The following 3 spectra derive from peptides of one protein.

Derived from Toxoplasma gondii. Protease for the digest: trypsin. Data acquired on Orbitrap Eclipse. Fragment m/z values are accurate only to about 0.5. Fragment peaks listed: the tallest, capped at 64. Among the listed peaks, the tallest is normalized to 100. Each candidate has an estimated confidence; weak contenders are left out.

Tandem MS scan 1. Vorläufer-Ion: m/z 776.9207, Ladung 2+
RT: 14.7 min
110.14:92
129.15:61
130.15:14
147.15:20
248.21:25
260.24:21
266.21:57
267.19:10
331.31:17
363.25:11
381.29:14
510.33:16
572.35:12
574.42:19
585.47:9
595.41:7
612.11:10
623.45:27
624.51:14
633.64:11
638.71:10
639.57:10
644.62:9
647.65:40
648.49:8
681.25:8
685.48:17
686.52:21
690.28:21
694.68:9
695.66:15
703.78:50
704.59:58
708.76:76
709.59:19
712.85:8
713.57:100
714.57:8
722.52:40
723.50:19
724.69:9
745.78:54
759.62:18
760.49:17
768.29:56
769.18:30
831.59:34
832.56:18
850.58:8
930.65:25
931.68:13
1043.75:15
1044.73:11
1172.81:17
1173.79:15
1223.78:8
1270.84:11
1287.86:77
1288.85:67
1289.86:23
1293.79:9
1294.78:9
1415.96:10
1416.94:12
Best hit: HKDELVKENEALK
Reliability: 99%
Fragment matches: 129.15: y1-H2O, 147.15: y1, 248.21: b2-H2O, 260.24: y2, 266.21: b2, 331.31: y3, 363.25: b3-H2O, 381.29: b3, 510.33: b4, 574.42: y5, 595.41: a5, 612.11: b10²⁺, 623.45: b5, 624.51: b5 isotope, 644.62: y11²⁺, 647.65: b11²⁺, 685.48: y6-H2O, 686.52: y6-NH3, 703.78: y6 or b12²⁺, 708.76: y12²⁺, 722.52: b6, 723.50: b6 isotope, 768.29: precursor-H2O²⁺, 831.59: y7, 850.58: b7, 930.65: y8, 931.68: y8 isotope, 1043.75: y9, 1044.73: y9 isotope, 1172.81: y10, 1173.79: y10 isotope, 1270.84: y11-NH3, 1287.86: y11, 1288.85: y11 isotope, 1293.79: b11, 1294.78: b11 isotope, 1415.96: y12

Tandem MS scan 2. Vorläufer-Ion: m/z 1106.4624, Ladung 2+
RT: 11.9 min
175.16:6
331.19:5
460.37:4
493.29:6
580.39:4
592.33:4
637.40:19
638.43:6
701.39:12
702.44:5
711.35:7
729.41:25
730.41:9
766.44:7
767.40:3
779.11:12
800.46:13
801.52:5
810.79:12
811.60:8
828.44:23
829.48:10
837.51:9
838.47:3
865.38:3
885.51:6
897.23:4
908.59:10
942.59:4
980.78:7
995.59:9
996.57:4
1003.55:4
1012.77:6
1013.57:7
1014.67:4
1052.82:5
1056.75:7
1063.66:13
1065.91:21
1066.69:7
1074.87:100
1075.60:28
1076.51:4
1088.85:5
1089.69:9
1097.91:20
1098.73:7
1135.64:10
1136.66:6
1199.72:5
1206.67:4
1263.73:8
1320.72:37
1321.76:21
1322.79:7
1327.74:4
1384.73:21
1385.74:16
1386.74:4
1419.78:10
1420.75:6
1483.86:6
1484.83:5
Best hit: TSGSSGDHVGGAGM[+15.9949]SAAEGSGSSSR
Reliability: 99%
Fragment matches: 175.16: y1, 493.29: y5, 580.39: y6, 592.33: b7, 637.40: y7, 638.43: y7 isotope, 701.39: a8, 711.35: b8-H2O, 729.41: b8, 730.41: b8 isotope, 766.44: y8, 767.40: y8 isotope, 800.46: a9, 828.44: b9, 829.48: b9 isotope, 837.51: y9, 838.47: y9 isotope, 885.51: b10, 897.23: y20²⁺, 908.59: y10, 942.59: b11, 995.59: y11, 1003.55: y23-H2O²⁺, 1012.77: y23²⁺, 1013.57: b12, 1014.67: b12 isotope, 1097.91: precursor-H2O²⁺, 1327.74: y15, 1384.73: y16, 1385.74: y16 isotope, 1483.86: y17, 1484.83: y17 isotope

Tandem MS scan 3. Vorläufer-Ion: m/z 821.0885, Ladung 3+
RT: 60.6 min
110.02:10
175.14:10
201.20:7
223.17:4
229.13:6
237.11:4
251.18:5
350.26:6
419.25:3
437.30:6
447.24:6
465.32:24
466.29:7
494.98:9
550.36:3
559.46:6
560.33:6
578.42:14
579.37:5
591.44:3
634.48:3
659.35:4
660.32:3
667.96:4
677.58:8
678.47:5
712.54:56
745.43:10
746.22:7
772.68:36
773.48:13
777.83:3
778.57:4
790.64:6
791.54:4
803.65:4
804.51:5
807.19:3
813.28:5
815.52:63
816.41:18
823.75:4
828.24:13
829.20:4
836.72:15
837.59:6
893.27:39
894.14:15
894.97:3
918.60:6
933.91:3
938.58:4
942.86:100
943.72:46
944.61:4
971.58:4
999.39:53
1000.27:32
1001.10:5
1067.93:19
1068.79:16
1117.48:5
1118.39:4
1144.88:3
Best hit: EVVHIVLQPLSEEPTRPC[+57.0215]SDR
Reliability: 99%
Fragment matches: 110.02: Imm-H, 175.14: y1, 201.20: a2, 229.13: b2, 447.24: b4-H2O, 465.32: b4, 466.29: b4 isotope, 494.98: y8²⁺, 559.46: y9²⁺, 560.33: b5-H2O, 578.42: b5, 579.37: b5 isotope, 634.48: y5, 677.58: b6, 745.43: y19³⁺, 772.68: y13²⁺, 790.64: b7, 791.54: b7 isotope, 815.52: precursor-H2O³⁺, 836.72: b15²⁺ or y14²⁺, 893.27: y15²⁺, 918.60: b8, 942.86: y16²⁺, 971.58: y8-NH3, 999.39: y17²⁺, 1067.93: y18²⁺

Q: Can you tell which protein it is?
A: MSP (Major sperm protein) domain-containing protein (TGME49_318160, A0A125YLG8).

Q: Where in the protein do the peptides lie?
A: EVVHIVLQPLSEEPTRPCSDR (65-85), TSGSSGDHVGGAGMSAAEGSGSSSR (123-147), HKDELVKENEALK (182-194).

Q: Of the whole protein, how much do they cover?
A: 59 out of 239 residues (25%).